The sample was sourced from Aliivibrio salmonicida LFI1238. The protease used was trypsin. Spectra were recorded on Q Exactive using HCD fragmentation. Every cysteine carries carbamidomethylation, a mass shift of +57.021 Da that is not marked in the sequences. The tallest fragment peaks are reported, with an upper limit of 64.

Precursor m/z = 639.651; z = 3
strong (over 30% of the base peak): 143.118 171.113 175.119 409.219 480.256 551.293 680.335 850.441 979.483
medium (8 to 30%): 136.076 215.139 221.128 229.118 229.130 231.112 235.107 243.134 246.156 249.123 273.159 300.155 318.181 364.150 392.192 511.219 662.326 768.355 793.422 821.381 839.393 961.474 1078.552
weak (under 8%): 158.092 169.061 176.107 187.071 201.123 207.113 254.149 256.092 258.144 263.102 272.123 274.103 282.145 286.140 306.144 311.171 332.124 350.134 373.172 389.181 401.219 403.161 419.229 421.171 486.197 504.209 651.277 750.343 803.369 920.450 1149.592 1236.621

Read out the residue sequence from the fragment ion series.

Precursor m/z = 639.651, charge = 3+, neutral mass = 1915.931 Da.

y ladder, starting at 19.018 for water plus a proton, read from the C-terminus:
y1 175.119: +156.101 = R
y2 246.156: +71.037 = A
y3 409.219: +163.063 = Y
y4 480.256: +71.037 = A
y5 551.293: +71.037 = A
y6 680.335: +129.042 = E
y7 793.422: +113.087 = L/I
y8 850.441: +57.019 = G
y9 979.483: +129.042 = E
y10 1078.552: +99.069 = V
y11 1149.592: +71.040 = A
y12 1236.621: +87.029 = S
Taking the last y ion from MH+ leaves 680.32 = a gap that this step does not resolve

b series from the N-terminal end, starting value H+ (1.007):
b2 171.113: +170.106 = maybe A + V, or G + L/I; order not shown
b3 318.181: +147.068 = F
b4 419.229: +101.048 = T
b? 768.355: +349.126 = maybe W + Y; order not shown
b? 839.393: +71.038 = A

Given the precursor mass, the b ion at 419.229 and the y ion at 1236.621 break bonds that are 262.10 apart: maybe D + F, or M + M; order not shown

Together the steps give <170.106>FT<262.10>SAVEGLEAAYAR, with each open stretch written as its mass. L stands for leucine or isoleucine, which have the same mass.

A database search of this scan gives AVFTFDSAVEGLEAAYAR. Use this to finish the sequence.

170.106: AV, 170.106 by calculation
262.10: FD, 262.095 by calculation
Calculated mass 1915.932 Da; observed 1915.931 Da.

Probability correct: 99%
Assignments: y5 = 551.293; y6 = 680.335; a2 = 143.118; y8 = 850.441; y4 = 480.256; y9 = 979.483; b2 = 171.113; y3 = 409.219; y1 = 175.119; imm(Y) = 136.076; y2 = 246.156; int FT = 249.123; int FT-CO = 221.128; y10 = 1078.552; y7 = 793.422; int LE = 243.134; y6-H2O = 662.326; y2-NH3 = 229.130; int FTFD = 511.219; b8-H2O = 821.381; y3-NH3 = 392.192; b3 = 318.181; int FT-H2O = 231.112; int VE = 229.118; int AY = 235.107; int LE-CO = 215.139; b8 = 839.393; b7 = 768.355; int TFD = 364.150; int AVE = 300.155; y9-H2O = 961.474; b4 = 419.229; b4-H2O = 401.219; b7-H2O = 750.343; int DSA-H2O = 256.092; int AY-CO = 207.113; int VE-CO = 201.123; int EG = 187.071; int DSA = 274.103; y1-NH3 = 158.092; y12 = 1236.621; int AAY = 306.144; int VEG = 286.140; y11 = 1149.592; int FD = 263.102; int SAV = 258.144; int FDS = 350.134; int AVE-H2O = 282.145; int FDS-H2O = 332.124; int EAA = 272.123; int FDSA = 421.171; int DSAV = 373.172; int EG-H2O = 169.061; b9-H2O = 920.450